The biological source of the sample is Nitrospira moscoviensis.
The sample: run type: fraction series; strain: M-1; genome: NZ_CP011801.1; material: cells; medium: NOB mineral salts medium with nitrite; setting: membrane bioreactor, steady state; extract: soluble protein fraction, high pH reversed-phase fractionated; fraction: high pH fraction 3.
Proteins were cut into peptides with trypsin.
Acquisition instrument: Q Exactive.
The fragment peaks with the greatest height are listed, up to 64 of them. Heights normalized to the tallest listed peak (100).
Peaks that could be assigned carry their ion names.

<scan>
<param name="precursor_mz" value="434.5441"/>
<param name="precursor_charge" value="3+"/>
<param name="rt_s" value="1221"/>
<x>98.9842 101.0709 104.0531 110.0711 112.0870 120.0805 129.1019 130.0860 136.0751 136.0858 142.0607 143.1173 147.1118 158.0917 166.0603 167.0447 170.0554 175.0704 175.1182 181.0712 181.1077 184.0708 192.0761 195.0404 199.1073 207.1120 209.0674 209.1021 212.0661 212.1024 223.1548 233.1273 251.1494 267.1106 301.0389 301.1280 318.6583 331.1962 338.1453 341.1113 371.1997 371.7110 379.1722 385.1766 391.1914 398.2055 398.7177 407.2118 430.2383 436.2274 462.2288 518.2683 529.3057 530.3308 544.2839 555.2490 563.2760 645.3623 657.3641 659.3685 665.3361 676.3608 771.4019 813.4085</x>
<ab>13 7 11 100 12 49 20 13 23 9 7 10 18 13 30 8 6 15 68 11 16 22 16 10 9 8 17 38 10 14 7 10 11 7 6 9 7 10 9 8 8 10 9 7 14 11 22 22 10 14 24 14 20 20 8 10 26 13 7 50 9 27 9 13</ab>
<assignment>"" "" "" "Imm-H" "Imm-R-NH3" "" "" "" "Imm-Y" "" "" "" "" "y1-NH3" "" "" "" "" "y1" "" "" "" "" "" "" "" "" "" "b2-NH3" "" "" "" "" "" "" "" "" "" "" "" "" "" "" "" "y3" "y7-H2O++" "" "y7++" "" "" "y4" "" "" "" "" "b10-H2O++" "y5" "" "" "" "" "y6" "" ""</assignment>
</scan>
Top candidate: NNPYHLTASER
Match probability: 0.99
Modified residues: none | Elemental formula: C55H84N18O19 | Calculated monoisotopic mass: 1300.6160 Da | Mass error: -4.3 ppm | Backbone bonds with an ion: 6 of 10 | Observed mass: 1300.610 Da